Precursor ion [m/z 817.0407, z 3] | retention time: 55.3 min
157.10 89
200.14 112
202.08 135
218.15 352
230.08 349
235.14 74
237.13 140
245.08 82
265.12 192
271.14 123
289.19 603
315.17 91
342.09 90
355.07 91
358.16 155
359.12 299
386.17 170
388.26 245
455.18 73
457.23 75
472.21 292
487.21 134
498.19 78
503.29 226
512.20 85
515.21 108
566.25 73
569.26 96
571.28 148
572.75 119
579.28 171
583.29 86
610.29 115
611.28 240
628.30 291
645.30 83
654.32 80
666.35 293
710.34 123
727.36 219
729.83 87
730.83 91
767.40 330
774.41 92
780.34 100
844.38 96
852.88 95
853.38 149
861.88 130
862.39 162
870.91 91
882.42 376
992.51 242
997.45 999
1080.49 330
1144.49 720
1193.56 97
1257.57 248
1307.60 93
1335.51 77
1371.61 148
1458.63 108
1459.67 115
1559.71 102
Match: GVNDELVYTSNLM[Oxidation]DDTYDVAAK
Reliability: 99%
Also possible: none
Modifications: oxidation on M13
Theoretical neutral mass: 2448.1003 Da
Share of listed intensity explained: 78%
Bond coverage: 19 of 21
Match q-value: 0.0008
Precursor neutral mass: 2448.100 Da
Stretches of unproven order: G1-V2, A21-K22
Labelled peaks: {"b2": 157.10, "y2-18": 200.14, "internal-SN": 202.08, "y2": 218.15, "internal-ND": 230.08, "internal-YT-28": 237.13, "internal-DE": 245.08, "internal-YT": 265.12, "b3": 271.14, "y3": 289.19, "internal-SNL": 315.17, "internal-DEL": 358.16, "internal-NDE": 359.12, "b4": 386.17, "y4": 388.26, "internal-DELV": 457.23, "internal-NDEL": 472.21, "b5-17": 498.19, "y5": 503.29, "b5": 515.21, "y10(2+)": 572.75, "b6-18": 610.29, "b6-17": 611.28, "b6": 628.30, "y6": 666.35, "b7-17": 710.34, "b7": 727.36, "y13(2+)": 729.83, "y7": 767.40, "y15-18(2+)": 852.88, "y15-17(2+)": 853.38, "y15(2+)": 861.88, "y8": 882.42, "y9": 997.45, "y10-64": 1080.49, "y10": 1144.49, "y11": 1257.57, "y12": 1371.61, "y13": 1458.63, "y14": 1559.71}

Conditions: Sample species: Mytilus edulis. The study examines a histidine-rich mussel foot protein (mefp-12) and its role in zinc-dependent assembly and curing of mussel adhesive plaques. Gel bands of mussel glue proteins were analysed by proteomics to identify proteins. Digestion was done with trypsin. Mass spectrometer used: Orbitrap Fusion.